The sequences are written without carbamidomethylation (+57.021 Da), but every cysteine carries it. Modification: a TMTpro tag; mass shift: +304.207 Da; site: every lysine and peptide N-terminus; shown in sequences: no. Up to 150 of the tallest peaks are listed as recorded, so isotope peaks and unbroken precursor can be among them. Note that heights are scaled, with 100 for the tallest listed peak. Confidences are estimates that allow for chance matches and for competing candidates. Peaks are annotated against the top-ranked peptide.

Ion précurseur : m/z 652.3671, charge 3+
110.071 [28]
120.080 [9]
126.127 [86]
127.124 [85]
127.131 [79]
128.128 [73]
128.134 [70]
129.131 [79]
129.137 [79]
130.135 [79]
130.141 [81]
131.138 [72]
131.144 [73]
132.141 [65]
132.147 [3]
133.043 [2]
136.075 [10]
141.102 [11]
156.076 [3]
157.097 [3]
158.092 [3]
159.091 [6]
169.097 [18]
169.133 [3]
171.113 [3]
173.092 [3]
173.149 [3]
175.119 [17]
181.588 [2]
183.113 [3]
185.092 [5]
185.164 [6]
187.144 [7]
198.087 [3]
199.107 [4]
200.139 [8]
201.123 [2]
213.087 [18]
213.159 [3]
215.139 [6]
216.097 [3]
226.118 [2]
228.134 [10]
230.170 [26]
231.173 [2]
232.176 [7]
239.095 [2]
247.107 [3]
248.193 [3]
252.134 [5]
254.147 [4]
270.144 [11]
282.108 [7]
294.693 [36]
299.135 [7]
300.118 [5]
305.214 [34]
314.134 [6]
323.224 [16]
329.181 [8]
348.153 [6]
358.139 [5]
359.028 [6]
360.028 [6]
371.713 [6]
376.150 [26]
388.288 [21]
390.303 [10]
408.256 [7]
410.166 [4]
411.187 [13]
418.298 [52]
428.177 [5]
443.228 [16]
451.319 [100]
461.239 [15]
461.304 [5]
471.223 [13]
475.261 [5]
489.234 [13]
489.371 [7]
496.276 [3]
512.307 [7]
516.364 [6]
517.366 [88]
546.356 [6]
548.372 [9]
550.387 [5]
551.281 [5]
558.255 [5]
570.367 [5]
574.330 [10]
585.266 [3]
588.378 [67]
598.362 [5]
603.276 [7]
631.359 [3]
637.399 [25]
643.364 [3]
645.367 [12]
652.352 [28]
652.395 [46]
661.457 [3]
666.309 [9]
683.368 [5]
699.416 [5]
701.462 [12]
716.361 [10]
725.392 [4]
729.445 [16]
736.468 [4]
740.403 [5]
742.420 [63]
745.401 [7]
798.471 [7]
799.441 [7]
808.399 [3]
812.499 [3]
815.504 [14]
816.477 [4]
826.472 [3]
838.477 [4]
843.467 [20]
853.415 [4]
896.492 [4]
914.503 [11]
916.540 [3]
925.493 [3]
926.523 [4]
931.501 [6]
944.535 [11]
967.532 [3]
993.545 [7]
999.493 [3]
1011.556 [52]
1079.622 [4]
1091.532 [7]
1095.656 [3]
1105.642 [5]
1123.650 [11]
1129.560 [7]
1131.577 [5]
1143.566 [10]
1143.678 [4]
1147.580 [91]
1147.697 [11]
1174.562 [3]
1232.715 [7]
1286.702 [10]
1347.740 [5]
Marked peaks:
  175.119 y(1)
  475.261 y(4)
  574.330 y(5)
  645.367 y(6)
  742.420 y(7)
  371.713 y(7)^2+
  843.467 y(8)
  914.503 y(9)
  1011.556 y(10)
  418.298 b(1)
  517.366 b(2)
  729.445 b(4)
  816.477 b(5)
  944.535 b(6)
  158.092 y(1)-17
  725.392 y(7)-17
  896.492 y(9)-18
  993.545 y(10)-18
  798.471 b(5)-18
  926.523 b(6)-18
  390.303 a(1)
  489.371 a(2)
  916.540 a(6)
  252.134 internal PAT-18
  270.144 internal PAT
  282.108 internal PDS-18
  300.118 internal PDS
  428.177 internal PDSQ
  305.214 whole tag
  126.127 tag reporter
  127.124 tag reporter
  127.131 tag reporter
  128.128 tag reporter
  128.134 tag reporter
  129.131 tag reporter
  129.137 tag reporter
  130.135 tag reporter
  130.141 tag reporter
  131.138 tag reporter
  131.144 tag reporter
  132.141 tag reporter
  132.147 tag reporter
Best candidate: LVPDSQPATPAVSNVR
Confidence: 99%
Modified residues: only the fixed ones
Molecular formula: C79[13C]7H144N22[15N]2O27
Calculated mass: 1954.0808 Da
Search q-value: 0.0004
Neutral mass: 1954.079 Da
Residues whose order the peaks leave open: P3-D4, S13-V15

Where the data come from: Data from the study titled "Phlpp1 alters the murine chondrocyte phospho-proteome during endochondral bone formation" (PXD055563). The sample comes from Mus musculus. Experimental condition: material: chondrocytes; extract: total protein (unenriched); fraction: 04. The protein sample was treated with trypsin for digestion. Mass spectrometer: Orbitrap Fusion Lumos.